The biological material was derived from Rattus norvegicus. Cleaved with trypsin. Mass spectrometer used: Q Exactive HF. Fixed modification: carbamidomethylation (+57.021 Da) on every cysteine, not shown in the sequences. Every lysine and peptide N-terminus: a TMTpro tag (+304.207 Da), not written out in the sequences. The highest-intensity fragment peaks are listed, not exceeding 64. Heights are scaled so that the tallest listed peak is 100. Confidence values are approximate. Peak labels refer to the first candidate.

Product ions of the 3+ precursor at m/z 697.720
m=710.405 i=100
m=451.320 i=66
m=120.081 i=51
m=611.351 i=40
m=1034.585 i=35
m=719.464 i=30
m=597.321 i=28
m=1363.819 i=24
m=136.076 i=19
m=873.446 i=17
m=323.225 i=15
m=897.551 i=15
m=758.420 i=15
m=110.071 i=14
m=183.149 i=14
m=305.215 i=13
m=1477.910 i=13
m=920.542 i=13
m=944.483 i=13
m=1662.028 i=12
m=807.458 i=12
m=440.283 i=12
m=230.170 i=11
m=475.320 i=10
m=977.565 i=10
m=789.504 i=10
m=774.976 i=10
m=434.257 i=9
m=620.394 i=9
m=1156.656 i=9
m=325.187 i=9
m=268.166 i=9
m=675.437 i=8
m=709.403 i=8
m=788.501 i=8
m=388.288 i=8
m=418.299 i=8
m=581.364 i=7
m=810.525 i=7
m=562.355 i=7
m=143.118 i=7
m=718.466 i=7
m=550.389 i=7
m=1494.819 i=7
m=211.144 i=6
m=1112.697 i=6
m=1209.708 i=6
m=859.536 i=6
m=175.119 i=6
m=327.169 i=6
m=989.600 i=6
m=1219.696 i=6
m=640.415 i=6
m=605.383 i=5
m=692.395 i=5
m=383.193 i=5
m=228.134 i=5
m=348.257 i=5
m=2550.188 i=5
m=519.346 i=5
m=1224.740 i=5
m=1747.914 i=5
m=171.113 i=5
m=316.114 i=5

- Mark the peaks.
  120.081 = immonium F; 136.076 = immonium Y; 143.118 = IG-CO internal; 171.113 = IG internal; 183.149 = LP-CO internal; 211.144 = LP internal; 228.134 = IGG internal; 268.166 = PIG internal; 305.215 = cleaved tag; 325.187 = PIGG internal; 434.257 = b_1; 451.320 = y_1; 597.321 = b_2; 611.351 = y_2; 692.395 = b_3-H2O; 710.405 = b_3; 758.420 = y_3; 807.458 = b_4; 873.446 = y_4; 920.542 = b_5; 944.483 = y_5; 977.565 = b_6; 1034.585 = b_7; 1494.819 = y_11

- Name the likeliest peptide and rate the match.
  - EYLPIGGLADFCK - 99%